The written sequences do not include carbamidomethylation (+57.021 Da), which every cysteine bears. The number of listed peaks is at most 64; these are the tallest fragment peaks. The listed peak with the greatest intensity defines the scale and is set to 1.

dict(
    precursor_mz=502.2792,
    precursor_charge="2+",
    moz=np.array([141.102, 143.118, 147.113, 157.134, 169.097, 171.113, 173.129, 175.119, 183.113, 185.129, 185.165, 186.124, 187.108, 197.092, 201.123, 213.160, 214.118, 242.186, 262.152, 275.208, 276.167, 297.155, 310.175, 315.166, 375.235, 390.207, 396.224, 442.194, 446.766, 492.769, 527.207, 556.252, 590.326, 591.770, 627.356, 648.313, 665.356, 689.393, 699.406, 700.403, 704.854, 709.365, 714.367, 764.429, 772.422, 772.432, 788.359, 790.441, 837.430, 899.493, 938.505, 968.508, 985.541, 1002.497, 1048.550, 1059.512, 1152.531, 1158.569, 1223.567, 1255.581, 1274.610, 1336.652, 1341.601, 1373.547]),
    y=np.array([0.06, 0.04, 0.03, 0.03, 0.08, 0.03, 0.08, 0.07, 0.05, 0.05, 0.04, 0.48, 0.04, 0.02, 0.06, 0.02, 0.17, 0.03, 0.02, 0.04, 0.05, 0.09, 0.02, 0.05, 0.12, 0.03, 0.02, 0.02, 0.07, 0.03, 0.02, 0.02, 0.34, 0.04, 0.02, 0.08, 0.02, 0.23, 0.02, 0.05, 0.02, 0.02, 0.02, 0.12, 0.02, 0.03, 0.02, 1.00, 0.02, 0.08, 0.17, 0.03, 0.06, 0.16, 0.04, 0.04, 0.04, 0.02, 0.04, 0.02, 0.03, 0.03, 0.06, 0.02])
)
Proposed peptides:
1. NVTVSLQSR | near certain, 99%
Elemental formula: C41H74N14O15
Theoretical neutral mass: 1002.5458 Da
Precursor mass error: -2.0 ppm
Matched intensity: 59%
Residues the ladder does not order: N1-V2, S5-L6
Peak identities:
169.097: int. VS-H2O
173.129: int. VT-CO
175.119: y1
183.113: int. VT-H2O
186.124: a2
187.108: int. VS
197.092: b2-NH3
201.123: int. VT
214.118: b2
262.152: y2
297.155: b3-H2O
315.166: b3
390.207: y3
396.224: b4-H2O
590.326: y5
689.393: y6
772.432: y7-H2O
790.441: y7

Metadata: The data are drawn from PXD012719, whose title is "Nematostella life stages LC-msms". The analysed material came from Nematostella vectensis. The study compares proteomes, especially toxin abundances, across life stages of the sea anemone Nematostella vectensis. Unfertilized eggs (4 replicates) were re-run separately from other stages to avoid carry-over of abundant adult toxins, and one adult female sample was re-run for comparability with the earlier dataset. The protein sample was treated with trypsin for digestion. Instrument | Q Exactive. Where isotope peaks gave a fragment's charge, it was converted to its singly charged m/z.